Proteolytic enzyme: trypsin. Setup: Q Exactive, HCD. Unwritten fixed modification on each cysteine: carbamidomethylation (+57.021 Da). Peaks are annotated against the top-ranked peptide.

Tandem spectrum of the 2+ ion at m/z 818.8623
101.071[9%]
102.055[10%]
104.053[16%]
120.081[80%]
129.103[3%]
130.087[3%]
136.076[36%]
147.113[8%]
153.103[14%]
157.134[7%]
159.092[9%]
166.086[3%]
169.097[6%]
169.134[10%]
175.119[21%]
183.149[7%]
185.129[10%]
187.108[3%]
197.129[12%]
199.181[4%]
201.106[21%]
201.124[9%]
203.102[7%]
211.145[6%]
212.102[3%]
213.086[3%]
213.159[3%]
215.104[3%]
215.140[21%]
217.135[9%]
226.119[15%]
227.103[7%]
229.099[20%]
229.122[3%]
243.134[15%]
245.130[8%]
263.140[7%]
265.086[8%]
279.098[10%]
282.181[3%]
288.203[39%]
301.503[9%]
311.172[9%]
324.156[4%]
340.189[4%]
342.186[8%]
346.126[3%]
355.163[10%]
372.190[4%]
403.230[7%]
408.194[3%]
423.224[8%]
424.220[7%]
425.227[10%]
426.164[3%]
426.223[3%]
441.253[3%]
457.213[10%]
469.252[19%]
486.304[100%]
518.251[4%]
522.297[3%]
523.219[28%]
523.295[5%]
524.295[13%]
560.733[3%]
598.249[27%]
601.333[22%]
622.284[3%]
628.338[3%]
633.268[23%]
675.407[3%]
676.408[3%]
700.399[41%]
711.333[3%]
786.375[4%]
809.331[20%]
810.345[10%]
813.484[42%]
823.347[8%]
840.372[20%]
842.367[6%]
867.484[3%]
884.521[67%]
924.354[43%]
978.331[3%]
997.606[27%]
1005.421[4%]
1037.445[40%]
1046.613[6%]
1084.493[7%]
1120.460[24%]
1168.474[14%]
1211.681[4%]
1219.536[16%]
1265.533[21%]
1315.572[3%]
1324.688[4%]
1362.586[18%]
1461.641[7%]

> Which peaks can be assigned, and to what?
175.12 is y1, 288.20 is y2, 403.23 is y3, 518.25 is y4, 809.33 is y6, 924.35 is y7, 1037.45 is y8, 1168.47 is y9, 1265.53 is y10, 633.27 is y10++, 372.19 is b3, 469.25 is b4, 355.16 is b3-NH3, 197.13 is a2, 441.25 is a4, 810.35 is precursor-NH3++, 342.19 is PML internal, 457.21 is PMLD internal, 101.07 is Q immonium, 104.05 is M immonium, 120.08 is F immonium

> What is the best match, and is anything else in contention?
#1 [Gln->pyro-Glu]-QIFPMLDCMDDLR, 99%

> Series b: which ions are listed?
b3 and b4.

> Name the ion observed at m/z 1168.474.
m/z 1168.474 corresponds to y9, i.e. the last 9 residues (MLDCMDDLR), charge 1+.

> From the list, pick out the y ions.
y1, y2, y3, y4, y6, y7, y8, y9 and y10.